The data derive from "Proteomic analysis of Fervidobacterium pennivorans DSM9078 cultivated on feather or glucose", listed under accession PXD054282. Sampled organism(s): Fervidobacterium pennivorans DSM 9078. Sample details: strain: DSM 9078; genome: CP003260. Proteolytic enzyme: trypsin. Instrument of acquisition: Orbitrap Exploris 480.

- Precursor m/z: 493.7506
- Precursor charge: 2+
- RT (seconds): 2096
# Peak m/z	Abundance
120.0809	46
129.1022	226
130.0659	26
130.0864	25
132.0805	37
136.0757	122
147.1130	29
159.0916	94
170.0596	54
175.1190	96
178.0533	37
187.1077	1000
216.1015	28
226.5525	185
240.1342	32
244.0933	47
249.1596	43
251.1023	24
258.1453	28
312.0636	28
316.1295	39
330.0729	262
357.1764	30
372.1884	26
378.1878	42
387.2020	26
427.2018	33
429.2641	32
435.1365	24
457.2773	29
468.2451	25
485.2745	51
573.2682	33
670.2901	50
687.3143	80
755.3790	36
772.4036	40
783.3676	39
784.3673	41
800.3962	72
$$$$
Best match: WEKENIPA, very likely
Modified residues: none
Chemical formula: C45H67N11O14
Monoisotopic mass: 985.4869 Da
Error: -0.3 ppm
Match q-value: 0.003
Protein's organism: Fervidobacterium pennivorans
Measured neutral mass: 985.487 Da
Order taken from the database: W1-E2, K3-E4, P7-A8
Fragment ions: 187.11 [y2] | 316.13 [b2] | 573.27 [b4] | 687.31 [b5] | 800.40 [b6] | 427.20 [b3-NH3] | 670.29 [b5-NH3] | 783.37 [b6-NH3] | 772.40 [a6] | 240.13 [EK-H2O internal] | 244.09 [EN internal] | 258.15 [EK internal] | 357.18 [ENI internal] | 372.19 [KEN internal] | 485.27 [KENI internal] | 159.09 [W immonium]